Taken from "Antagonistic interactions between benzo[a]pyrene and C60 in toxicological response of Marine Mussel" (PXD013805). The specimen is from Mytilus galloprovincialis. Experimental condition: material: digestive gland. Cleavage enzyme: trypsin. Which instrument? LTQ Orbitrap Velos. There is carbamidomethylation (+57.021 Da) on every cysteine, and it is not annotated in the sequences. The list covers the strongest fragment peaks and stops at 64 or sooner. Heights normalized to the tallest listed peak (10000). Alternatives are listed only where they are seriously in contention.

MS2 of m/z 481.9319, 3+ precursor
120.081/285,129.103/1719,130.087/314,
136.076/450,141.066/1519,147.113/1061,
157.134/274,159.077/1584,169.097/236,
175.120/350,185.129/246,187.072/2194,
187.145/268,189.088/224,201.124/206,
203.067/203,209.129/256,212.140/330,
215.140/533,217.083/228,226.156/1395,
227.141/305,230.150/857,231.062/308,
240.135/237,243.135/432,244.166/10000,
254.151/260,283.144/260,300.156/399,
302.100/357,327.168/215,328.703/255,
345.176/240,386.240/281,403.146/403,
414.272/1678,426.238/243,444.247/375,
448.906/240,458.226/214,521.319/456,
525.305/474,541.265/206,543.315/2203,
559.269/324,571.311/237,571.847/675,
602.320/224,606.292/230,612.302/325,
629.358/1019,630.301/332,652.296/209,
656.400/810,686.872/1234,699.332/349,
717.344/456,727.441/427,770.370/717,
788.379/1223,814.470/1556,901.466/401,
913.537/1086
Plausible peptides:
- ADDTKVSALEGIPK - confident, 99%
Mods: none
Monoisotopic mass: 1442.7617 Da
Precursor mass error: +8.4 ppm
Backbone bonds with an ion: 12 of 13
Source protein: Sulfotransferase domain-containing protein (MGAL_10B054120, A0A8B6HGU1)
Species: Mytilus galloprovincialis
Precursor neutral mass: 1442.774 Da
Annotated peaks: y1-H2O (129.103) | y1-NH3 (130.087) | y1 (147.113) | internal AL-CO (157.134) | a2 (159.077) | internal AL (185.129) | b2 (187.072) | internal DT-CO (189.088) | internal DD-CO (203.067) | internal TK-H2O (212.140) | internal LE-CO (215.140) | internal DT (217.083) | y2-H2O (226.156) | y2-NH3 (227.141) | internal TK (230.150) | internal DD (231.062) | internal LE (243.135) | y2 (244.166) | internal LEG (300.156) | b3 (302.100) | internal DTK-H2O (327.168) | y6++ (328.703) | internal DTK (345.176) | internal KVSA (386.240) | b4 (403.146) | y4 (414.272) | internal DTKV (444.247) | y10++ (521.319) | y5-H2O (525.305) | y5 (543.315) | y11++ (571.847) | b6-H2O (612.302) | y12++ (629.358) | y6 (656.400) | y13++ (686.872) | b7-H2O (699.332) | b7 (717.344) | y7 (727.441) | b8-H2O (770.370) | b8 (788.379) | y8 (814.470) | b9 (901.466) | y9 (913.537)